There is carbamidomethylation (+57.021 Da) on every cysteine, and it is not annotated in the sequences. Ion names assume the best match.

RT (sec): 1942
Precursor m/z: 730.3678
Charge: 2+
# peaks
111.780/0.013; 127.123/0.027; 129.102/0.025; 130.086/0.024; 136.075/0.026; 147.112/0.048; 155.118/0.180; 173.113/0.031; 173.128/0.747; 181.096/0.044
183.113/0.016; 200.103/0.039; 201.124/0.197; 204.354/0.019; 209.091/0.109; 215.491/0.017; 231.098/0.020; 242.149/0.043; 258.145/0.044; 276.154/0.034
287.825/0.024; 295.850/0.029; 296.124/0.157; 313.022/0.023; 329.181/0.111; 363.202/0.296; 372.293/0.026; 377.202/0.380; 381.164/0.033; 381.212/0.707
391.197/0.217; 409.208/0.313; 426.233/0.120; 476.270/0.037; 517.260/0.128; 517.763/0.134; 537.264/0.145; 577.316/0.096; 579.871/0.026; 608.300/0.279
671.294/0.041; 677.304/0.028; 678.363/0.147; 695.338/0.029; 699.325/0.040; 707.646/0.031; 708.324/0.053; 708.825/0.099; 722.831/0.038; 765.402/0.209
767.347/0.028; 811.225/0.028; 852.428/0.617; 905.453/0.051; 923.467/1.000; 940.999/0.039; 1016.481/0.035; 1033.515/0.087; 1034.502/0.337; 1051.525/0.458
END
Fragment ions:
147.112,y_1 +K
276.154,y_2 +E
377.202,y_3 +T
476.270,y_4 +V
577.316,y_5 +T
678.363,y_6 +T
765.402,y_7 +S
852.428,y_8 +S
923.467,y_9 +A
1051.525,y_10 +Q
209.091,b_2 +(-17.03)-QP
296.124,b_3 +S
409.208,b_4 +I
537.264,b_5 +Q
608.300,b_6 +A
695.338,b_7 +S
129.102,y_1-18
130.086,y_1-17
258.145,y_2-18
905.453,y_9-18
1033.515,y_10-18
1034.502,y_10-17
517.260,y_10-18^2
391.197,b_4-18
181.096,a_2
381.212,a_4
173.128,SI-28 internal
183.113,SI-18 internal
200.103,QA internal
201.124,SI internal
231.098,TE internal
242.149,IQ internal
329.181,SIQ internal
426.233,PSIQ internal
517.763,y_10-18^2 isotope
Match: (-17.03)-QPSIQASSTTVTEK
How sure: 0.99
Modified residues: cyclisation to pyroglutamate on the N-terminus; Intensity explained: 85%; Source protein: Cell adhesion molecule CEACAM21 (CEACAM21, Q3KPI0); Protein positions: 146-159; Taxon: Homo sapiens; Measured neutral mass: 1458.721 Da; Order not shown by the fragments: Q1-P2

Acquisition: The biological source of the sample is Homo sapiens. MS2 fragmentation method: HCD.